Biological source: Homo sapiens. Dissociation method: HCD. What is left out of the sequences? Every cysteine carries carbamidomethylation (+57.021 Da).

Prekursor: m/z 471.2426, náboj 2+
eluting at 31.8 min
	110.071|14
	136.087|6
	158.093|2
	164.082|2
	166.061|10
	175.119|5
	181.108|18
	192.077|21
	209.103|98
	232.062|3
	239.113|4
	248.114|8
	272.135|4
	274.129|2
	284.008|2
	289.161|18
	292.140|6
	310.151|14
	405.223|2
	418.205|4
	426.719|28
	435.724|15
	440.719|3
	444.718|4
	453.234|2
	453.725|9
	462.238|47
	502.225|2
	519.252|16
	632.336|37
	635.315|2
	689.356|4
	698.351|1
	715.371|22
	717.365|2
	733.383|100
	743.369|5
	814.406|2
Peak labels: 175.12 [y1] | 289.16 [y2] | 418.21 [y3] | 519.25 [y4] | 632.34 [y5] | 733.38 [y6] | 435.72 [y7(2+)] | 209.10 [b2] | 310.15 [b3] | 158.09 [y1-NH3] | 272.14 [y2-NH3] | 502.23 [y4-NH3] | 715.37 [y6-H2O] | 426.72 [y7-H2O(2+)] | 292.14 [b3-H2O] | 405.22 [b4-H2O] | 635.32 [b6-H2O] | 181.11 [a2] | 462.24 [p-H2O(2+)] | 239.11 [HT internal] | 110.07 [immonium H]
Proposed peptide: AHTLTENR
Match probability: 99%
Close rivals: -
PTMs: none
Molecular formula: C38H64N14O14
Calculated mass: 940.4726 Da
Precursor mass error: -2.1 ppm
Bond coverage: 7 of 7
From protein: RAC-alpha serine/threonine-protein kinase (AKT1, P31749)
Location: 193-200
Residues whose order the peaks leave open: none